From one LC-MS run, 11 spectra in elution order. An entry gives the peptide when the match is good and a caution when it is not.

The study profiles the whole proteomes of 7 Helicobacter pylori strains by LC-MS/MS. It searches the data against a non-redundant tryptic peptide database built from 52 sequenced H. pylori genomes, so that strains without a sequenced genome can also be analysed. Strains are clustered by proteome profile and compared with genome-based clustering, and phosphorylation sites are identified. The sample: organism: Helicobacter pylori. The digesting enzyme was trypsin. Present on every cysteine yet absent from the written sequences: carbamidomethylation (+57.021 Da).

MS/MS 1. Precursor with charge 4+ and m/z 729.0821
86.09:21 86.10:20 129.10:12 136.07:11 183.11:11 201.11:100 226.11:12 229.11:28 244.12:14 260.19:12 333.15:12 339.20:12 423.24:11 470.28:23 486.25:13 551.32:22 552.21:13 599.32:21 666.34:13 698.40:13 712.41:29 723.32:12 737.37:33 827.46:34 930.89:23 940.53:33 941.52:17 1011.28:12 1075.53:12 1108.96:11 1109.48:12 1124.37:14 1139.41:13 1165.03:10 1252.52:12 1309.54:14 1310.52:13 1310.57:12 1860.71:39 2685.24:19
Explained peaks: none made
Best candidate: no peptide assigned

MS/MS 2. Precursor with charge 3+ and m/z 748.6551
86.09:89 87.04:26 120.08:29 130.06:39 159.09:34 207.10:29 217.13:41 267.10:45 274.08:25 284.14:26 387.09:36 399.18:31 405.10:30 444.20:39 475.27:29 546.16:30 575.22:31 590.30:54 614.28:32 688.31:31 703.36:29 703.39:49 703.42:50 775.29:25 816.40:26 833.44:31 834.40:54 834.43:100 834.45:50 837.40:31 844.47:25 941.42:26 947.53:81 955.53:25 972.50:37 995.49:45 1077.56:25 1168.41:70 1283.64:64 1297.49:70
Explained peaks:
703.39 y6
834.43 y7
1168.41 b9
159.09 immonium W
Best candidate: AYECDLDDWEIMIDTNIK (prob. 60%)

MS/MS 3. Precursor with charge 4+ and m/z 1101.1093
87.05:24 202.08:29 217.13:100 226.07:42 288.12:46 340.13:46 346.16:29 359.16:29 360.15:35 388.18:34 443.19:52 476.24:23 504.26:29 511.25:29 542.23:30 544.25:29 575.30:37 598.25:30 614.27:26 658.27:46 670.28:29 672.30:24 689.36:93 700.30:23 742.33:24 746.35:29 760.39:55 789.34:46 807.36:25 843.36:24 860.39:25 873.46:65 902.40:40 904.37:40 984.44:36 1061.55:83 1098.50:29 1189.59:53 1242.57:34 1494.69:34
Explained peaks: none made
Best candidate: not identified

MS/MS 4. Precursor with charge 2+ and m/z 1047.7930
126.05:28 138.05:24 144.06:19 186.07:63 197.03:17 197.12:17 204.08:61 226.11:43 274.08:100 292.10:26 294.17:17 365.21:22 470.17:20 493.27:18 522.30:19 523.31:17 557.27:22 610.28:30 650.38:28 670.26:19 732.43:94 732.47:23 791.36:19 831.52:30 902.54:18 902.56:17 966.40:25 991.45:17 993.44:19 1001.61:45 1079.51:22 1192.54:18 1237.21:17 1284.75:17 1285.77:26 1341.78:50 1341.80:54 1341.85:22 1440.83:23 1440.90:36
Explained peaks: none made
Best candidate: no peptide assigned

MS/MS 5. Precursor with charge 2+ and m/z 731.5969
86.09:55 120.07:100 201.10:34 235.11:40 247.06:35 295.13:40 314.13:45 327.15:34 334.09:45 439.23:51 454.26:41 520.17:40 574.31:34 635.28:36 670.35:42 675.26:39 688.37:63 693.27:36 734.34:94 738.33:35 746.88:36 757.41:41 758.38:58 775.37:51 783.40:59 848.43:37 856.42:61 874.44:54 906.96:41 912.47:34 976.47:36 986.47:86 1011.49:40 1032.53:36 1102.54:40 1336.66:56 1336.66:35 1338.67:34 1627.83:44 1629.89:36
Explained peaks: none made
Best candidate: no confident match

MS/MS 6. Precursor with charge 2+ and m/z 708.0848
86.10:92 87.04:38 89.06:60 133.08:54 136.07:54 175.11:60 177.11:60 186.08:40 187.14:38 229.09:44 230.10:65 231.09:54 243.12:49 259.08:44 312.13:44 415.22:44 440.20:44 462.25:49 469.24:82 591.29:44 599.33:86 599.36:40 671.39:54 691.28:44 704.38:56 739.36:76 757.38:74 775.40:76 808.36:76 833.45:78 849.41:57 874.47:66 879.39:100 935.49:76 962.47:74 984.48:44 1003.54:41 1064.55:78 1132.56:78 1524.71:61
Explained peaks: none made
Best candidate: no confident match

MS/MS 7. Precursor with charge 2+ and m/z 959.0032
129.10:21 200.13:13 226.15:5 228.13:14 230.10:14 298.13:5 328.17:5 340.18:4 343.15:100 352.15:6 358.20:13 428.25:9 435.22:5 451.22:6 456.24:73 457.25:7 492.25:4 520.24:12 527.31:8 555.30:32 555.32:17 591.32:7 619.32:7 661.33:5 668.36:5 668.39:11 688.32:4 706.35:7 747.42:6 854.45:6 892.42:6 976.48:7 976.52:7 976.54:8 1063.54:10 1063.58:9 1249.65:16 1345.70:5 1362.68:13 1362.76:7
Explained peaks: none made
Best candidate: not identified

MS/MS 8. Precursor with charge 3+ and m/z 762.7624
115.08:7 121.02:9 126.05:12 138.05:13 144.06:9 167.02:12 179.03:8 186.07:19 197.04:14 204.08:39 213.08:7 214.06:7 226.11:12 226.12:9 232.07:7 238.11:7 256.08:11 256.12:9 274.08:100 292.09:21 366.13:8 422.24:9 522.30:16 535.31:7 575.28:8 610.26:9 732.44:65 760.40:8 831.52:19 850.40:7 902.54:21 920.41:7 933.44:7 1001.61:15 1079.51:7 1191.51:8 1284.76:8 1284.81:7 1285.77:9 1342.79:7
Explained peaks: none made
Best candidate: no reliable match

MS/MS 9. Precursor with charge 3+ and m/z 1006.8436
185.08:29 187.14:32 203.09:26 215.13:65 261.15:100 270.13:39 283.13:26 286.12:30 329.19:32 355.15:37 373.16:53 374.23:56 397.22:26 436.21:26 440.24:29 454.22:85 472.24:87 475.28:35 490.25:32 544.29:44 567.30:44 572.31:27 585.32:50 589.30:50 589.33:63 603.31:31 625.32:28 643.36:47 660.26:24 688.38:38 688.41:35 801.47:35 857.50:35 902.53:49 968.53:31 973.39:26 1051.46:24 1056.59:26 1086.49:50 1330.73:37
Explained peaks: none made
Best candidate: unidentified

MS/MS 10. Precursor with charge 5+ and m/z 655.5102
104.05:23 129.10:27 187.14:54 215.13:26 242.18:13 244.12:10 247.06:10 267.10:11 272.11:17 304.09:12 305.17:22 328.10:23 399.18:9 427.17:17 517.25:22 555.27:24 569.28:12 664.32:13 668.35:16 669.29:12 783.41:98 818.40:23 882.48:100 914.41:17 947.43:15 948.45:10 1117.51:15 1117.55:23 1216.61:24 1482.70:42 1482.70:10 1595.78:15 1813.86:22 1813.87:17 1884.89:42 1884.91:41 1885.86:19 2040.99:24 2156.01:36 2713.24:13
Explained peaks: none made
Best candidate: unassigned

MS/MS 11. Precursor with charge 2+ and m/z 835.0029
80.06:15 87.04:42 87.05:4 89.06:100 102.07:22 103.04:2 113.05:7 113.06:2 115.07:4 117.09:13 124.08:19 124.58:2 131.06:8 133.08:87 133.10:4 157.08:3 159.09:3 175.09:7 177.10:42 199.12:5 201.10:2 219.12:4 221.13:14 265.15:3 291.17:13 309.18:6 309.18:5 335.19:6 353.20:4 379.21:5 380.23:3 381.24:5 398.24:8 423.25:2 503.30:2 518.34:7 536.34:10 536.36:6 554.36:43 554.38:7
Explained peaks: none made
Best candidate: none found